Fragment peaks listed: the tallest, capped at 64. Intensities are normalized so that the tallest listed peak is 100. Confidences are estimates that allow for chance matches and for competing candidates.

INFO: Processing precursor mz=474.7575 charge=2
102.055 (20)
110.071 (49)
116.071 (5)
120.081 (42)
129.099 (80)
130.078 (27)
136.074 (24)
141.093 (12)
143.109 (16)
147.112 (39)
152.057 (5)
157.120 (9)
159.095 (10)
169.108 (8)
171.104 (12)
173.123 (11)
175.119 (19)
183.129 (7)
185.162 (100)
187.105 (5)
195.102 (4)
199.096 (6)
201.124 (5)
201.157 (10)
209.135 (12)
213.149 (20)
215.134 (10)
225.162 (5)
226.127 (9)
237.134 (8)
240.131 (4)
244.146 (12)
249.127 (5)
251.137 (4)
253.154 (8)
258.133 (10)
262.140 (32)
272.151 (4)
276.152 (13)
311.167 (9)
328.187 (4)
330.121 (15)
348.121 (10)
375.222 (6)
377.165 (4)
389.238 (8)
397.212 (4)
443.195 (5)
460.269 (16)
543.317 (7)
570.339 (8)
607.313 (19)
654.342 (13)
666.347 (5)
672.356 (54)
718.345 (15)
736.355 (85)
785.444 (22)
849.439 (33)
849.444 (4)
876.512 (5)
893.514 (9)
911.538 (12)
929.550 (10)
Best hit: VIEM[+15.9949]ALEK (99%)
Modified residues: oxidation on M4
Matched intensity: 41%
Precursor neutral mass: 947.500 Da
Order not shown by the fragments: none
Fragment annotation: [(185.162, "a2"), (736.355, "y6"), (672.356, "y6-CH4SO"), (147.112, "y1"), (849.439, "y7"), (785.444, "y7-CH4SO"), (102.055, "imm(E)"), (607.313, "y5"), (460.269, "y4"), (718.345, "y6-H2O"), (276.152, "y2"), (348.121, "internal-EM[+15.9949]A"), (389.238, "y3")]

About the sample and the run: Cleavage enzyme: trypsin.